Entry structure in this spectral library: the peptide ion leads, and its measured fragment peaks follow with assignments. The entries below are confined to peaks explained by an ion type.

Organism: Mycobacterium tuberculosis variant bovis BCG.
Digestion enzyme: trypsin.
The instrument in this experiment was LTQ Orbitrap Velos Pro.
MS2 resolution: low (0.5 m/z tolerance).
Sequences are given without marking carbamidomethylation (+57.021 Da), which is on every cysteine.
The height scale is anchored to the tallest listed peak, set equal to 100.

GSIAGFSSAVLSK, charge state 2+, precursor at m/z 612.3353
[234.17,8] y_2
[240.12,13] b_3-H2O
[258.10,7] b_3
[301.18,5] a_4
[311.26,7] b_4-H2O
[329.21,23] b_4
[347.26,21] y_3
[358.31,3] a_5
[368.26,7] b_5-H2O
[386.19,6] b_5
[446.36,12] y_4
[505.32,4] a_6
[515.33,17] b_6-H2O
[516.35,3] b_6-H2O isotope
[517.37,9] y_5
[533.37,13] b_6
[540.42,19] y_11++
[603.54,26] parent-H2O++
[604.41,20] y_6
[605.41,3] y_6 isotope
[689.38,3] b_8-H2O
[691.48,54] y_7
[692.48,12] y_7 isotope
[707.36,5] b_8
[708.45,2] b_8 isotope
[760.43,6] b_9-H2O
[778.42,8] b_9
[779.46,3] b_9 isotope
[838.52,40] y_8
[839.52,8] y_8 isotope
[859.45,12] b_10-H2O
[860.55,3] b_10-H2O isotope
[877.49,17] b_10
[895.55,100] y_9
[896.57,31] y_9 isotope
[966.57,39] y_10
[967.56,11] y_10 isotope
[972.56,7] b_11-H2O
[990.53,13] b_11
[991.51,7] b_11 isotope
[1059.54,3] b_12-H2O
[1077.65,4] b_12
How sure: firm, 99%